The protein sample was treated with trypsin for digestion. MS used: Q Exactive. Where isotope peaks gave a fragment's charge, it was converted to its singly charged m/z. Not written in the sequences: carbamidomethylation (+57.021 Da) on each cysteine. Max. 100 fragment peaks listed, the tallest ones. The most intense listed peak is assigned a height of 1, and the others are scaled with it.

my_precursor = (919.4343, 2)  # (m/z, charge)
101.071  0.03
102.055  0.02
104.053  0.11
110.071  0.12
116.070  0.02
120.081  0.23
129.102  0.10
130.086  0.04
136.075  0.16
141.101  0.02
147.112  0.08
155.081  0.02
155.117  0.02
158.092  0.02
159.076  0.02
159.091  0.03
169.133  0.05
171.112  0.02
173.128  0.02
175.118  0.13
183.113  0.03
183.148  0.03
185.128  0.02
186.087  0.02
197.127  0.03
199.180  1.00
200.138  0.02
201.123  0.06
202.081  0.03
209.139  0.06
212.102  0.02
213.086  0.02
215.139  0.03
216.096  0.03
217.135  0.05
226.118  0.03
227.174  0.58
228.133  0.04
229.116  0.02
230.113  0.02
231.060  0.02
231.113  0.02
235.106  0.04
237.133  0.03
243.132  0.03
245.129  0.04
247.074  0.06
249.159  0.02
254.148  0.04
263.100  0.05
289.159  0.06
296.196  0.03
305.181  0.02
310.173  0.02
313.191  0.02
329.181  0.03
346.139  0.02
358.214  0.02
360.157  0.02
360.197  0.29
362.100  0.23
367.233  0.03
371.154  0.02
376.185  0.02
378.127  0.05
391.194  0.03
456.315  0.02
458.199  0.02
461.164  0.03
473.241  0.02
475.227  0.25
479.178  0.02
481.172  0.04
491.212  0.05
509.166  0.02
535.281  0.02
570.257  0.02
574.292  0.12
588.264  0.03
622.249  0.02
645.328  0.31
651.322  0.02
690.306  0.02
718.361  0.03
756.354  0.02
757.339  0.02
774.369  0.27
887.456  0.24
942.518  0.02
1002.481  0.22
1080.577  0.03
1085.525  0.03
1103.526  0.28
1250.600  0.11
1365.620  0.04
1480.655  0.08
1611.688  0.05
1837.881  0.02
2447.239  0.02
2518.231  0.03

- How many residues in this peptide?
  Length: 16 residues.

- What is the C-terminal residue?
  Arginine (R)

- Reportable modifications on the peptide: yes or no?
  None to report.

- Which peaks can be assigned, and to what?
  y1 +R: 175.12
y2 +N: 289.16
y3 +A: 360.20
y4 +D: 475.23
y5 +V: 574.29
y6 +A: 645.33
y7 +E: 774.37
y8 +L: 887.46
y9 +D: 1002.48
y10 +T: 1103.53
y11 +F: 1250.60
y12 +D: 1365.62
y13 +D: 1480.66
y14 +M: 1611.69
b2 +LI: 227.17
b3 +M: 358.21
b4 +D: 473.24
b5 +D: 588.26
y1-NH3: 158.09
y4-NH3: 458.20
y7-H2O: 756.35
y7-NH3: 757.34
y10-H2O: 1085.53
b5-H2O: 570.26
a2: 199.18
internal-AV: 171.11
internal-AN: 186.09
internal-DL-CO: 201.12
internal-LE-CO: 215.14
internal-IM-CO: 217.14
internal-DL: 229.12
internal-DD: 231.06
internal-DF-CO: 235.11
internal-LE: 243.13
internal-IM: 245.13
internal-MD: 247.07
internal-DF: 263.10
internal-IMD: 360.16
internal-MDD: 362.10
internal-DDF: 378.13
internal-DDFT: 479.18
internal-MDDF: 509.17
imm E: 102.06
imm M: 104.05
imm F: 120.08

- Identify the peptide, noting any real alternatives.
  LIMDDFTDLEAVDANR
Match probability: 0.99

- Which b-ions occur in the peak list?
  b2, b3, b4 and b5.